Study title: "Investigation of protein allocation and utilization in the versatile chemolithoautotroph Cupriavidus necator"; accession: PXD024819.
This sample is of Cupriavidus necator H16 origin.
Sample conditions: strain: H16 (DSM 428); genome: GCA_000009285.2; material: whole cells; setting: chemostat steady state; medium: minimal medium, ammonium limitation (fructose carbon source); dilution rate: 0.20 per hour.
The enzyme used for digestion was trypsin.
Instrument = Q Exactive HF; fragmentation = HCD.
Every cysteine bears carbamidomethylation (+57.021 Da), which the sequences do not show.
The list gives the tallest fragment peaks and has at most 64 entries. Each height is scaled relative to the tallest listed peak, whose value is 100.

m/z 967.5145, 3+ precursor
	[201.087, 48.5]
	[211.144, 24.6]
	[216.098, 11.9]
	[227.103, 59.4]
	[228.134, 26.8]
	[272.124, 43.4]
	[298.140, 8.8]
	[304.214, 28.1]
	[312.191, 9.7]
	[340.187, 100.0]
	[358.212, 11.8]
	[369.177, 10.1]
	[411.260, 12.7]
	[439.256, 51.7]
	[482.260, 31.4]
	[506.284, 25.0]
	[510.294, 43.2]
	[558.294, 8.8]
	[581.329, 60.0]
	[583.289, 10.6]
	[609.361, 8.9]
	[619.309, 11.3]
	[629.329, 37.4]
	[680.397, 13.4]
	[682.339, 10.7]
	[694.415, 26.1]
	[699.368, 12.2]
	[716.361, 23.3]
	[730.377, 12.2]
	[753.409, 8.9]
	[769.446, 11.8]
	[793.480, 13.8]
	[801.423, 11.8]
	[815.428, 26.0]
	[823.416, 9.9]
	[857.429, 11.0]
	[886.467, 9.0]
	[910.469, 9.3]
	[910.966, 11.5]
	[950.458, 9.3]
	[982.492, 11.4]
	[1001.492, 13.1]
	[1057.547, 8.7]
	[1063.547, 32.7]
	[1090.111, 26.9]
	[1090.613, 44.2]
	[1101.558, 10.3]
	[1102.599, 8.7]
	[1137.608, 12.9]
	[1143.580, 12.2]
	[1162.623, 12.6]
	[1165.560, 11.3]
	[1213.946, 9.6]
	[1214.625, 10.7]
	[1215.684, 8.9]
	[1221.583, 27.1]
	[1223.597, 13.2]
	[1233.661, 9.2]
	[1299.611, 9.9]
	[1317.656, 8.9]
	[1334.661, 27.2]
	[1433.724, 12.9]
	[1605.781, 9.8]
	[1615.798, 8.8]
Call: AEAPIFSVADYGLVGDLNTVVPELVAALG
Match confidence: 99%
Other contenders: none
Modifications: none; Precursor mass error: -0.1 ppm; Matched intensity: 48%; Bond coverage: 14 of 28; Protein's organism: Cupriavidus necator
Peak assignments:
	[201.087, 48.5] b2
	[211.144, 24.6] ?
	[216.098, 11.9] ?
	[227.103, 59.4] ?
	[228.134, 26.8] ?
	[272.124, 43.4] b3
	[298.140, 8.8] internal EAP
	[304.214, 28.1] ?
	[312.191, 9.7] ?
	[340.187, 100.0] internal PEL
	[358.212, 11.8] internal PIF
	[369.177, 10.1] b4
	[411.260, 12.7] ?
	[439.256, 51.7] internal VPEL
	[482.260, 31.4] b5
	[506.284, 25.0] ?
	[510.294, 43.2] internal PELVA
	[558.294, 8.8] ?
	[581.329, 60.0] internal PELVAA
	[583.289, 10.6] ?
	[609.361, 8.9] ?
	[619.309, 11.3] ?
	[629.329, 37.4] b6
	[680.397, 13.4] ?
	[682.339, 10.7] ?
	[694.415, 26.1] ?
	[699.368, 12.2] ?
	[716.361, 23.3] b7
	[730.377, 12.2] ?
	[753.409, 8.9] ?
	[769.446, 11.8] y8
	[793.480, 13.8] ?
	[801.423, 11.8] ?
	[815.428, 26.0] b8
	[823.416, 9.9] ?
	[857.429, 11.0] ?
	[886.467, 9.0] b9
	[910.469, 9.3] ?
	[910.966, 11.5] ?
	[950.458, 9.3] ?
	[982.492, 11.4] ?
	[1001.492, 13.1] b10
	[1057.547, 8.7] ?
	[1063.547, 32.7] ?
	[1090.111, 26.9] ?
	[1090.613, 44.2] ?
	[1101.558, 10.3] ?
	[1102.599, 8.7] ?
	[1137.608, 12.9] ?
	[1143.580, 12.2] ?
	[1162.623, 12.6] ?
	[1165.560, 11.3] ?
	[1213.946, 9.6] ?
	[1214.625, 10.7] ?
	[1215.684, 8.9] ?
	[1221.583, 27.1] b12
	[1223.597, 13.2] ?
	[1233.661, 9.2] ?
	[1299.611, 9.9] ?
	[1317.656, 8.9] ?
	[1334.661, 27.2] b13
	[1433.724, 12.9] b14
	[1605.781, 9.8] b16
	[1615.798, 8.8] ?